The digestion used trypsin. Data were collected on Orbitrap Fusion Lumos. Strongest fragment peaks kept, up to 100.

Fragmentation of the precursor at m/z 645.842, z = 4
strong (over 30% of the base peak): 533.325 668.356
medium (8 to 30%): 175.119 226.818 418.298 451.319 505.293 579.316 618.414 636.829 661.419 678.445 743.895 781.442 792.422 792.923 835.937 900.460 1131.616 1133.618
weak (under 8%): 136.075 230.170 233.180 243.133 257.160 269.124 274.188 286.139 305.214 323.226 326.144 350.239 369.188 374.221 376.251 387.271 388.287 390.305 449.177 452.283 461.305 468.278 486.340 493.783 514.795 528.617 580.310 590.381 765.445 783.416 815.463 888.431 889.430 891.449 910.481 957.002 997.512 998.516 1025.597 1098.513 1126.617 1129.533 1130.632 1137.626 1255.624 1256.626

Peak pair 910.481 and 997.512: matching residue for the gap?
The gap amounts to 87.031; the matching residue is serine (S) at residue mass 87.032.

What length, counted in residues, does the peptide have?
19 residues.

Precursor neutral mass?
It is 2579.339 Da, since (m/z − 1.00728) × 4 gives that value.

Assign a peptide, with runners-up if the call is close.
{"(tmtpro)-AEYLESPTIDEREQEVLVR": 0.99}

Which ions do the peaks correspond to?
175.119 [y1]; 274.188 [y2]; 387.271 [y3]; 486.340 [y4]; 514.795 [y8^2]; 579.316 [y9^2]; 636.829 [y10^2]; 743.895 [y12^2]; 792.422 [y13^2]; 528.617 [y13^3]; 835.937 [y14^2]; 900.460 [y15^2]; 957.002 [y16^2]; 376.251 [b1]; 505.293 [b2]; 668.356 [b3]; 781.442 [b4]; 910.481 [b5]; 997.512 [b6]; 257.160 [y2-NH3]; 1255.624 [y10-NH3]; 783.416 [y13-H2O^2]; 891.449 [y15-H2O^2]; 243.133 [int. LE]; 286.139 [int. SPT]; 136.075 [Imm-Y]; 305.214 [cleaved tag]; 792.923 [y13^2 isotope]; 998.516 [b6 isotope]; 1256.626 [y10-NH3 isotope]

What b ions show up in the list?
b1, b2, b3, b4, b5 and b6.